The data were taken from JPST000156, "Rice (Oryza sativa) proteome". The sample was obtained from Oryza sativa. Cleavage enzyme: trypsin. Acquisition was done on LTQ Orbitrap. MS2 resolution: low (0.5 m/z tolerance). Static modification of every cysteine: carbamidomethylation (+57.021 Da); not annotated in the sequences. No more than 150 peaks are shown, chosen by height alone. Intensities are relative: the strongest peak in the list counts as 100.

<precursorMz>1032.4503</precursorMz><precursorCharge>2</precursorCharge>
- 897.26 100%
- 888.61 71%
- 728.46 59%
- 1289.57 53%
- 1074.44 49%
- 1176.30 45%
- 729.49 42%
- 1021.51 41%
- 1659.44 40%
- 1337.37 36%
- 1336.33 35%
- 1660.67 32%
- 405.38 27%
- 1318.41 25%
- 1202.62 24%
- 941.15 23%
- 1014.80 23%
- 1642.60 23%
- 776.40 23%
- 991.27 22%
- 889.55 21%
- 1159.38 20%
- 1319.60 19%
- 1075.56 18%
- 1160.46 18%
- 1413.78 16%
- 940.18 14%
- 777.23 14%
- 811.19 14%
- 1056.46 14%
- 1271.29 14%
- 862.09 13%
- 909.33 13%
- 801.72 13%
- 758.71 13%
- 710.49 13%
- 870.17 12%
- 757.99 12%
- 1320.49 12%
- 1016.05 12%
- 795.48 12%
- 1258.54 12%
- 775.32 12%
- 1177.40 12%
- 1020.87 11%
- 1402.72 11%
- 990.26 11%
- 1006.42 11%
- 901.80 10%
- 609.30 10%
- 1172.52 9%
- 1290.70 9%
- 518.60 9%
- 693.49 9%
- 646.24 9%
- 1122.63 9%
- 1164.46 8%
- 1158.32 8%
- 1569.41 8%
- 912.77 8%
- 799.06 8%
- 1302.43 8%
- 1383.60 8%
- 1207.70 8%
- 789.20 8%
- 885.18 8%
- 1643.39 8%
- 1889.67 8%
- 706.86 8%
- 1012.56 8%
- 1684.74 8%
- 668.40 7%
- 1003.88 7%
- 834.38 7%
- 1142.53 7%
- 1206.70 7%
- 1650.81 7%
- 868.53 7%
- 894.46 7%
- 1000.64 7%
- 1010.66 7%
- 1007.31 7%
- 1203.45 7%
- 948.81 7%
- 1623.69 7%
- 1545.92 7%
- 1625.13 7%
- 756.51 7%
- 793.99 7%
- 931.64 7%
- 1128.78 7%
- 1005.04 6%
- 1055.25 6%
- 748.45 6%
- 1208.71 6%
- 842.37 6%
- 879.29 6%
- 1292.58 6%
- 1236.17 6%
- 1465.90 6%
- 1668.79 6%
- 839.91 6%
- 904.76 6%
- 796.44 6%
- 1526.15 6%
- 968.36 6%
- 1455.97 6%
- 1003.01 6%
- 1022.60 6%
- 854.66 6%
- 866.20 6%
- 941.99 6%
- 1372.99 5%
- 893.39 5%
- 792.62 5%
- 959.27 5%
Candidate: DMNWDLSQWCPLIDDR
Conf.: 99%
Other possibilities: none
PTMs: only the fixed ones; Calculated monoisotopic mass: 2062.8877 Da; Mass error: -0.8 ppm; Bonds covered: 9 of 15; Stretches of unproven order: D1-M2, N3-D5, P11-I13
Fragment annotation: y_3 = 405.38, y_6 = 728.46, b_6 = 775.32, a_7 = 834.38, b_7 = 862.09, y_7 = 888.61, y_7 isotope = 889.55, y_14++ = 909.33, b_8 = 990.26, y_8-H2O = 1056.46, y_8 = 1074.44, y_8 isotope = 1075.56, b_9-H2O = 1158.32, b_9-NH3 = 1159.38, b_9-NH3 isotope = 1160.46, b_9 = 1176.30, b_9 isotope = 1177.40, y_9 = 1202.62, y_9 isotope = 1203.45, y_10 = 1289.57, y_10 isotope = 1290.70, b_10-H2O = 1318.41, b_10-H2O isotope = 1319.60, b_10 = 1336.33, b_10 isotope = 1337.37, y_11 = 1402.72, b_13-NH3 = 1642.60, b_13 = 1659.44, b_15 = 1889.67